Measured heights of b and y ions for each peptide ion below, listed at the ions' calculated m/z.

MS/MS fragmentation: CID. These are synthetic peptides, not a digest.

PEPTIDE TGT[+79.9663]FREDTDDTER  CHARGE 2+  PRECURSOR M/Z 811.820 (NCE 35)
304.162 4 "y2", 340.090 1 "b3"
368.659 2 "y6 2+", 386.655 2 "b6 2+"
405.209 36 "y3", 426.173 2 "y7 2+"
444.168 2 "b7 2+", 487.159 5 "b4"
490.694 3 "y8 2+", 494.692 3 "b8 2+"
520.236 38 "y4", 552.206 1 "b9 2+"
568.744 29 "y9 2+", 635.263 6 "y5"
642.279 100 "y10 2+", 643.260 51 "b5"
660.243 2 "b11 2+", 724.764 3 "b12 2+"
732.786 24 "y11 2+", 736.311 42 "y6"
761.296 3 "y12 2+", 772.303 31 "b6"
851.338 8 "y7", 887.329 10 "b7"
980.380 12 "y8", 1103.404 14 "b9"
1136.481 1 "y9", 1218.431 18 "b10"
1319.479 1 "b11", 1448.521 3 "b12"

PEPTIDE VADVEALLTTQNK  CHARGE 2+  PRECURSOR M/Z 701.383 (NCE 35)
261.156 12 "y2", 286.140 8 "b3"
352.701 1 "y6 2+", 385.208 5 "b4"
389.214 19 "y3", 490.262 83 "y4"
514.251 14 "b5", 558.817 1 "y10 2+"
585.288 26 "b6", 591.310 100 "y5"
616.330 2 "y11 2+", 811.456 88 "b8"
817.478 36 "y7", 888.515 29 "y8"
912.504 35 "b9", 1013.551 6 "b10"
1017.557 33 "y9", 1116.626 4 "y10"
1141.610 12 "b11", 1231.653 8 "y11"
1255.653 8 "b12"

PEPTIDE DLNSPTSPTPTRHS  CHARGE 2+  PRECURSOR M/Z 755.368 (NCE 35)
229.118 3 "b2", 243.109 5 "y2"
343.161 7 "b3", 399.210 5 "y3"
430.193 16 "b4", 441.725 4 "y8 2+"
492.249 5 "y9 2+", 500.258 4 "y4"
527.246 1 "b5", 540.775 41 "y10 2+"
584.291 33 "y11 2+", 597.310 73 "y5"
628.294 7 "b6", 634.318 4 "b12 2+"
641.313 34 "y12 2+", 697.855 90 "y13 2+"
698.358 48 "y6", 702.847 81 "b13 2+"
715.326 21 "b7", 795.411 100 "y7"
882.443 47 "y8", 913.426 8 "b9"
983.490 12 "y9", 1080.543 92 "y10"
1167.575 18 "y11", 1267.628 26 "b12"
1281.618 4 "y12"

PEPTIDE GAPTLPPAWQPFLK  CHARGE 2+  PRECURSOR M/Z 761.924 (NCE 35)
327.166 1 "b4", 440.250 24 "b5"
504.318 4 "y4", 537.303 1 "b6"
542.303 16 "y9 2+", 598.845 2 "y10 2+"
632.377 2 "y5", 697.895 38 "y12 2+"
705.393 2 "b8", 733.414 4 "y13 2+"
818.456 1 "y6", 891.472 2 "b9"
986.546 3 "y8", 1019.531 4 "b10"
1083.599 100 "y9", 1196.683 1 "y10"
1376.736 2 "b13"

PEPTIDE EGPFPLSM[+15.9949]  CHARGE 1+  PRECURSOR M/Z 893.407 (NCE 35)
253.085 2 "y2", 463.222 100 "y4"
610.291 1 "y5", 641.329 10 "b6"
707.343 21 "y6", 728.361 11 "b7"
764.365 1 "y7"

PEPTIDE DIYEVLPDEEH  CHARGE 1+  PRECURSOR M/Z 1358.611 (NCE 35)
392.182 2 "b3", 414.162 3 "y3"
521.224 7 "b4", 529.189 2 "y4"
620.293 12 "b5", 626.242 100 "y5"
733.377 9 "b6", 739.326 28 "y6"
838.394 10 "y7", 967.437 3 "y8"
1074.499 3 "b9", 1130.500 4 "y9"
1203.542 2 "b10", 1243.584 2 "y10"

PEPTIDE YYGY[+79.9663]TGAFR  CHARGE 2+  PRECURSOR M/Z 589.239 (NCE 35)
175.119 2 "y1", 322.187 4 "y2"
327.134 13 "b2", 384.155 4 "b3"
393.224 2 "y3", 426.176 2 "y7 2+"
450.246 7 "y4", 507.708 20 "y8 2+"
551.294 18 "y5", 627.185 12 "b4"
728.233 3 "b5", 785.254 5 "b6"
794.323 9 "y6", 851.345 100 "y7"
856.291 3 "b7", 1003.360 3 "b8"
1014.408 6 "y8"

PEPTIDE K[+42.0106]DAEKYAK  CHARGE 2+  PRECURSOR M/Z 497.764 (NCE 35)
147.113 9 "y1", 218.150 16 "y2"
243.613 2 "b4 2+", 255.158 2 "y4 2+"
286.140 47 "b2", 355.198 2 "y6 2+"
357.177 29 "b3", 381.213 38 "y3"
389.193 3 "b6 2+", 412.711 6 "y7 2+"
424.711 6 "b7 2+", 486.219 42 "b4"
509.308 30 "y4", 614.314 32 "b5"
638.351 21 "y5", 709.388 100 "y6"
777.378 27 "b6", 824.415 33 "y7"
848.415 79 "b7"

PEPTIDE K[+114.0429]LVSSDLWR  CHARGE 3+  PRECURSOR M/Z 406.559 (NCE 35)
175.119 8 "y1", 178.618 1 "b2 2+"
228.152 20 "b3 2+", 237.645 22 "y3 2+"
271.668 8 "b4 2+", 295.158 16 "y4 2+"
315.184 5 "b5 2+", 338.674 24 "y5 2+"
356.229 37 "b2", 361.198 100 "y2"
372.698 49 "b6 2+", 382.190 55 "y6 2+"
429.240 57 "b7 2+", 431.725 13 "y7 2+"
455.298 31 "b3", 474.282 44 "y3"
488.267 2 "y8 2+", 522.280 9 "b8 2+"
542.330 11 "b4", 589.309 20 "y4"
629.362 10 "b5", 676.341 6 "y5"
744.389 25 "b6", 763.373 15 "y6"
857.473 1 "b7"

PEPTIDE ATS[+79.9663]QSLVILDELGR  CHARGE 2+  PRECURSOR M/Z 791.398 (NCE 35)
232.140 3 "y2", 345.224 5 "y3"
468.149 2 "b4", 474.267 13 "y4"
555.181 2 "b5", 589.294 53 "y5"
621.856 2 "y11 2+", 668.265 3 "b6"
702.378 76 "y6", 705.355 4 "y12 2+"
755.879 2 "y13 2+", 767.333 10 "b7"
815.462 100 "y7", 880.418 9 "b8"
914.531 58 "y8", 993.502 10 "b9"
1027.615 15 "y9", 1108.529 5 "b10"
1114.647 18 "y10", 1237.571 2 "b11"
1242.705 3 "y11", 1350.655 3 "b12"